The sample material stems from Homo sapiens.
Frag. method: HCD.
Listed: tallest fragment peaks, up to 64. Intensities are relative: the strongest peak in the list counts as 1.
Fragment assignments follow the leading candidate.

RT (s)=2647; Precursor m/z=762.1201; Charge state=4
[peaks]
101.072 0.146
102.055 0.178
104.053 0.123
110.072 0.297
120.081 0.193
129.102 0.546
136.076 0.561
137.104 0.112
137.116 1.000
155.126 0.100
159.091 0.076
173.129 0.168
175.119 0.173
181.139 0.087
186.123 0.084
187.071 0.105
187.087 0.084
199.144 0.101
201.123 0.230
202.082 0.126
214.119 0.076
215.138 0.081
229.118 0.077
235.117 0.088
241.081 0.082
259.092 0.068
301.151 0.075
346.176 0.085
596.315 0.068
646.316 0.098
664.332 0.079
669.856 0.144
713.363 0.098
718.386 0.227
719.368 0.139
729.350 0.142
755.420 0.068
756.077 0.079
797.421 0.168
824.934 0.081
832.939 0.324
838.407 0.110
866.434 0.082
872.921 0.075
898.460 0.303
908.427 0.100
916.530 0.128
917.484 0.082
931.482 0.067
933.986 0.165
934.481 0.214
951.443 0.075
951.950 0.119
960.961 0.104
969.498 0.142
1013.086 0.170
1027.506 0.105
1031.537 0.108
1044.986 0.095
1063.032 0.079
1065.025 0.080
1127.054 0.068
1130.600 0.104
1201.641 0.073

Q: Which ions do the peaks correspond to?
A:
  175.119 y1 +R
  916.530 y8
  1031.537 y9 +D
  1130.600 y10 +V
  1201.641 y11 +A
  669.856 y12++ +H
  718.386 y13++ +P
  797.421 y15++ +AS
  832.939 y16++ +A
  898.460 y17++ +M
  933.986 y18++ +A
  969.498 y19++ +A
  1127.054 y22++ +EAD
  201.123 b2 +VT
  664.332 b6
  346.176 b3-H2O
  646.316 b6-H2O
  173.129 a2
  301.151 SNV internal
  102.055 imm. E
  104.053 imm. M
  110.072 imm. H
  136.076 imm. Y
  934.481 y18++ M+1

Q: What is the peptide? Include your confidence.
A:
* VTYSNVEEADAAMAASPHAVDGNTVELKR | 99%

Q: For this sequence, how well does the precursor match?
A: The error is +0.1 ppm relative to the theoretical m/z of 762.1200.